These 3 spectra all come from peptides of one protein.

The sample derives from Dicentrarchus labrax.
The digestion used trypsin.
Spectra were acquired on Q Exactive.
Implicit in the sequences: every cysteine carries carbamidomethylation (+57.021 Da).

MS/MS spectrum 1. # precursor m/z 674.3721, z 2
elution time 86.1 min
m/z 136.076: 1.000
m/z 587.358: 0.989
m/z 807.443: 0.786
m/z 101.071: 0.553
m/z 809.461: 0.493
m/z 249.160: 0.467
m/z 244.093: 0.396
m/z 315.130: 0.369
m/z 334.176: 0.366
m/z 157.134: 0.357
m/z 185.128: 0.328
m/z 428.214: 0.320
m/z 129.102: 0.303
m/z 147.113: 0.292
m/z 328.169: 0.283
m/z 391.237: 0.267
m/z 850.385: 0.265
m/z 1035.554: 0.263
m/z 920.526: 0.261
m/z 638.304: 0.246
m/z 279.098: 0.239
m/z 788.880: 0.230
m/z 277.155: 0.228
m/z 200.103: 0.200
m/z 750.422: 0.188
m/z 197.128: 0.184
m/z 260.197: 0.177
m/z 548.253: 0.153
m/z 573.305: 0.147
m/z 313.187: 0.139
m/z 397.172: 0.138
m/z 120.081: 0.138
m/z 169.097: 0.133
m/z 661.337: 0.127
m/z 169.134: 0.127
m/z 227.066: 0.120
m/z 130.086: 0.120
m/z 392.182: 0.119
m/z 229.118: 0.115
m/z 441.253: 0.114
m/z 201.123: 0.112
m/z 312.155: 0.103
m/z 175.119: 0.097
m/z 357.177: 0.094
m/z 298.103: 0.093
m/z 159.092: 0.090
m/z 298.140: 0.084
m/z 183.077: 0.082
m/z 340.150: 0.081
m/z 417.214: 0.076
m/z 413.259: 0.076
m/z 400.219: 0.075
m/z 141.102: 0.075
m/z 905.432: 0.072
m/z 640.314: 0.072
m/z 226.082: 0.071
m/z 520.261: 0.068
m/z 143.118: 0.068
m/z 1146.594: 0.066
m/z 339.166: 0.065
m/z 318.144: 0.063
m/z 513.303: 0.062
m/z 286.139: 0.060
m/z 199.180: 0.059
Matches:
- IAQDIGYPVMIK | 99%
Peak labels:
m/z 136.076: 1.000 = Imm-Y
m/z 587.358: 0.989 = y5
m/z 807.443: 0.786 = y7
m/z 101.071: 0.553 = Imm-Q
m/z 809.461: 0.493 = n/a
m/z 249.160: 0.467 = n/a
m/z 244.093: 0.396 = int. QD
m/z 315.130: 0.369 = int. AQD
m/z 334.176: 0.366 = int. IGY
m/z 157.134: 0.357 = a2
m/z 185.128: 0.328 = b2
m/z 428.214: 0.320 = b4
m/z 129.102: 0.303 = y1-H2O
m/z 147.113: 0.292 = y1
m/z 328.169: 0.283 = int. PVM
m/z 391.237: 0.267 = y3
m/z 850.385: 0.265 = n/a
m/z 1035.554: 0.263 = y9
m/z 920.526: 0.261 = y8
m/z 638.304: 0.246 = n/a
m/z 279.098: 0.239 = n/a
m/z 788.880: 0.230 = n/a
m/z 277.155: 0.228 = n/a
m/z 200.103: 0.200 = int. AQ
m/z 750.422: 0.188 = y6
m/z 197.128: 0.184 = int. PV
m/z 260.197: 0.177 = y2
m/z 548.253: 0.153 = n/a
m/z 573.305: 0.147 = y10-H2O 2+
m/z 313.187: 0.139 = b3
m/z 397.172: 0.138 = n/a
m/z 120.081: 0.138 = n/a
m/z 169.097: 0.133 = n/a
m/z 661.337: 0.127 = n/a
m/z 169.134: 0.127 = int. PV-CO
m/z 227.066: 0.120 = n/a
m/z 130.086: 0.120 = y1-NH3
m/z 392.182: 0.119 = n/a
m/z 229.118: 0.115 = int. DI
m/z 441.253: 0.114 = int. PVMI
m/z 201.123: 0.112 = int. DI-CO
m/z 312.155: 0.103 = n/a
m/z 175.119: 0.097 = n/a
m/z 357.177: 0.094 = int. QDI
m/z 298.103: 0.093 = n/a
m/z 159.092: 0.090 = n/a
m/z 298.140: 0.084 = n/a
m/z 183.077: 0.082 = n/a
m/z 340.150: 0.081 = n/a
m/z 417.214: 0.076 = int. GYPV
m/z 413.259: 0.076 = n/a
m/z 400.219: 0.075 = a4
m/z 141.102: 0.075 = n/a
m/z 905.432: 0.072 = n/a
m/z 640.314: 0.072 = n/a
m/z 226.082: 0.071 = n/a
m/z 520.261: 0.068 = n/a
m/z 143.118: 0.068 = n/a
m/z 1146.594: 0.066 = y10-NH3
m/z 339.166: 0.065 = n/a
m/z 318.144: 0.063 = int. GYP
m/z 513.303: 0.062 = n/a
m/z 286.139: 0.060 = int. DIG
m/z 199.180: 0.059 = n/a

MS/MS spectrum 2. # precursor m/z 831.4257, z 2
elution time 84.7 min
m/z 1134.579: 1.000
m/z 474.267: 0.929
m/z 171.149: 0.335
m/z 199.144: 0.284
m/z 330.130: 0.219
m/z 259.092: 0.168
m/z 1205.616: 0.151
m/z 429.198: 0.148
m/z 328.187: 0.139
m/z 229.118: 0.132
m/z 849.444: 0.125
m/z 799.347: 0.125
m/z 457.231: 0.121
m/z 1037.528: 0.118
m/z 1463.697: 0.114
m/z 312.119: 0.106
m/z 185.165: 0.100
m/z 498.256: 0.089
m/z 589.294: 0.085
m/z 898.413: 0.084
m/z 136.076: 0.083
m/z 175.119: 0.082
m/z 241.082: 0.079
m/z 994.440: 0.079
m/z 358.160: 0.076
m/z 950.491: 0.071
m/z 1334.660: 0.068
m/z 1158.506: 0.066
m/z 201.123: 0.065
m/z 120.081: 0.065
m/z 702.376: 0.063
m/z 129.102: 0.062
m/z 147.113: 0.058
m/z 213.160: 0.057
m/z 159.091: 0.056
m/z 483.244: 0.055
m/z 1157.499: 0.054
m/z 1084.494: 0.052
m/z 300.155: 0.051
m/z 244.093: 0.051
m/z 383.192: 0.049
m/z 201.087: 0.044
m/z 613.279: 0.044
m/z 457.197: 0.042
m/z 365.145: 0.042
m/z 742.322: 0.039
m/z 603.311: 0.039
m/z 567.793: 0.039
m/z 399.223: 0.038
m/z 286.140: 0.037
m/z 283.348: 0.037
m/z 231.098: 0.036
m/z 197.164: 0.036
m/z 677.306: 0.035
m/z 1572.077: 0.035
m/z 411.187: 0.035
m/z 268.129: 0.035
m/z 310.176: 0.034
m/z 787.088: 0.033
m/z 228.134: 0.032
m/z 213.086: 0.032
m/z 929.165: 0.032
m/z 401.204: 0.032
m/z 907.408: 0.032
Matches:
- VVEEAPSTFLDPTTR | 99%
Peak labels:
m/z 1134.579: 1.000 = y10
m/z 474.267: 0.929 = y4
m/z 171.149: 0.335 = a2
m/z 199.144: 0.284 = b2
m/z 330.130: 0.219 = int. EEA
m/z 259.092: 0.168 = int. EE
m/z 1205.616: 0.151 = y11
m/z 429.198: 0.148 = int. VEEA
m/z 328.187: 0.139 = b3
m/z 229.118: 0.132 = int. VE
m/z 849.444: 0.125 = y7
m/z 799.347: 0.125 = n/a
m/z 457.231: 0.121 = b4
m/z 1037.528: 0.118 = y9
m/z 1463.697: 0.114 = y13
m/z 312.119: 0.106 = int. EEA-H2O
m/z 185.165: 0.100 = n/a
m/z 498.256: 0.089 = n/a
m/z 589.294: 0.085 = y5
m/z 898.413: 0.084 = n/a
m/z 136.076: 0.083 = n/a
m/z 175.119: 0.082 = y1
m/z 241.082: 0.079 = int. EE-H2O
m/z 994.440: 0.079 = n/a
m/z 358.160: 0.076 = int. VEE
m/z 950.491: 0.071 = y8
m/z 1334.660: 0.068 = y12
m/z 1158.506: 0.066 = n/a
m/z 201.123: 0.065 = int. VE-CO
m/z 120.081: 0.065 = Imm-F
m/z 702.376: 0.063 = y6
m/z 129.102: 0.062 = n/a
m/z 147.113: 0.058 = n/a
m/z 213.160: 0.057 = n/a
m/z 159.091: 0.056 = n/a
m/z 483.244: 0.055 = n/a
m/z 1157.499: 0.054 = n/a
m/z 1084.494: 0.052 = n/a
m/z 300.155: 0.051 = int. PTT
m/z 244.093: 0.051 = n/a
m/z 383.192: 0.049 = n/a
m/z 201.087: 0.044 = int. EA
m/z 613.279: 0.044 = n/a
m/z 457.197: 0.042 = n/a
m/z 365.145: 0.042 = n/a
m/z 742.322: 0.039 = n/a
m/z 603.311: 0.039 = y11 2+
m/z 567.793: 0.039 = y10 2+
m/z 399.223: 0.038 = n/a
m/z 286.140: 0.037 = int. PST
m/z 283.348: 0.037 = n/a
m/z 231.098: 0.036 = int. EE-CO
m/z 197.164: 0.036 = n/a
m/z 677.306: 0.035 = n/a
m/z 1572.077: 0.035 = n/a
m/z 411.187: 0.035 = n/a
m/z 268.129: 0.035 = int. PST-H2O
m/z 310.176: 0.034 = b3-H2O
m/z 787.088: 0.033 = n/a
m/z 228.134: 0.032 = n/a
m/z 213.086: 0.032 = int. DP
m/z 929.165: 0.032 = n/a
m/z 401.204: 0.032 = n/a
m/z 907.408: 0.032 = n/a
Another precursor seems to contribute: GADIM(+15.99)YSGTIDCWR, 2+, precursor 830.86. Ions: b3 244.093, y7 907.408, y8 994.440, y9 1157.499

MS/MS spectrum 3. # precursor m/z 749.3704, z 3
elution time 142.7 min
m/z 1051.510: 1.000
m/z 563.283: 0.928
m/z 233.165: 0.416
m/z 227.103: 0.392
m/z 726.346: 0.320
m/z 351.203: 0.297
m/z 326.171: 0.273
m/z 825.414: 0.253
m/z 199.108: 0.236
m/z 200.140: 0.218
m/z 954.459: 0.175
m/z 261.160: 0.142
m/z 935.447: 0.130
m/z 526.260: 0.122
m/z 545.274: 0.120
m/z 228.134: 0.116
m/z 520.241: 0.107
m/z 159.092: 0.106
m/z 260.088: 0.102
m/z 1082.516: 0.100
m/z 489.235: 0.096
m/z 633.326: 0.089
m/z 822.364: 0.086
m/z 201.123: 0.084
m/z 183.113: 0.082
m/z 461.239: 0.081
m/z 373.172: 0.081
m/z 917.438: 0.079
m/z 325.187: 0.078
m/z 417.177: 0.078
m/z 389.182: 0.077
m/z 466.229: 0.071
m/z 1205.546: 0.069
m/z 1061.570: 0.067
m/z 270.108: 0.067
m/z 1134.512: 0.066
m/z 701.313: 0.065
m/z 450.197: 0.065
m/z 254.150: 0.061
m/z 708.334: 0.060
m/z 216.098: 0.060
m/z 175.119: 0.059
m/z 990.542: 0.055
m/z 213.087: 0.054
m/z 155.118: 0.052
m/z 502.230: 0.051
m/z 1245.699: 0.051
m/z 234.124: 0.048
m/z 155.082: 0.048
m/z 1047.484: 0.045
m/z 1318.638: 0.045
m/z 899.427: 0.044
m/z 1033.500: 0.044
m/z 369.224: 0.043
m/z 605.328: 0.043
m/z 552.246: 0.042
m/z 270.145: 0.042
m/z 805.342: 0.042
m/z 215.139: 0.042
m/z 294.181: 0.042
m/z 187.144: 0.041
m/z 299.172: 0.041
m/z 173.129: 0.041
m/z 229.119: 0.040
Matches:
- FISGDISTNFLPEVYPDGFK | 99%
Peak labels:
m/z 1051.510: 1.000 = y9
m/z 563.283: 0.928 = y5
m/z 233.165: 0.416 = a2
m/z 227.103: 0.392 = int. PE
m/z 726.346: 0.320 = y6
m/z 351.203: 0.297 = y3
m/z 326.171: 0.273 = int. PEV
m/z 825.414: 0.253 = y7
m/z 199.108: 0.236 = int. PE-CO
m/z 200.140: 0.218 = n/a
m/z 954.459: 0.175 = y8
m/z 261.160: 0.142 = b2
m/z 935.447: 0.130 = b9
m/z 526.260: 0.122 = y9 2+
m/z 545.274: 0.120 = y5-H2O
m/z 228.134: 0.116 = n/a
m/z 520.241: 0.107 = b5
m/z 159.092: 0.106 = n/a
m/z 260.088: 0.102 = int. SGD
m/z 1082.516: 0.100 = b10
m/z 489.235: 0.096 = int. PEVY
m/z 633.326: 0.089 = b6
m/z 822.364: 0.086 = n/a
m/z 201.123: 0.084 = int. IS
m/z 183.113: 0.082 = int. IS-H2O
m/z 461.239: 0.081 = n/a
m/z 373.172: 0.081 = int. ISGD
m/z 917.438: 0.079 = b9-H2O
m/z 325.187: 0.078 = n/a
m/z 417.177: 0.078 = int. PDGF
m/z 389.182: 0.077 = n/a
m/z 466.229: 0.071 = y4
m/z 1205.546: 0.069 = n/a
m/z 1061.570: 0.067 = n/a
m/z 270.108: 0.067 = int. PDG
m/z 1134.512: 0.066 = n/a
m/z 701.313: 0.065 = int. PEVYPD
m/z 450.197: 0.065 = int. STNF
m/z 254.150: 0.061 = n/a
m/z 708.334: 0.060 = y6-H2O
m/z 216.098: 0.060 = int. TN
m/z 175.119: 0.059 = n/a
m/z 990.542: 0.055 = n/a
m/z 213.087: 0.054 = int. PD
m/z 155.118: 0.052 = n/a
m/z 502.230: 0.051 = b5-H2O
m/z 1245.699: 0.051 = n/a
m/z 234.124: 0.048 = n/a
m/z 155.082: 0.048 = n/a
m/z 1047.484: 0.045 = n/a
m/z 1318.638: 0.045 = n/a
m/z 899.427: 0.044 = n/a
m/z 1033.500: 0.044 = y9-H2O
m/z 369.224: 0.043 = n/a
m/z 605.328: 0.043 = a6
m/z 552.246: 0.042 = n/a
m/z 270.145: 0.042 = n/a
m/z 805.342: 0.042 = n/a
m/z 215.139: 0.042 = n/a
m/z 294.181: 0.042 = y2
m/z 187.144: 0.041 = n/a
m/z 299.172: 0.041 = n/a
m/z 173.129: 0.041 = int. IS-CO
m/z 229.119: 0.040 = int. DI

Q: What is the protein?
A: Propionyl-CoA carboxylase alpha chain, mitochondrial (pcca, A0A8C4IAB3).

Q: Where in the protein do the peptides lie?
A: IAQDIGYPVMIK (167-178), VVEEAPSTFLDPTTR (258-272), FISGDISTNFLPEVYPDGFK (453-472).

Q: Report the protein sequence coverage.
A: 47 out of 687 residues (7%).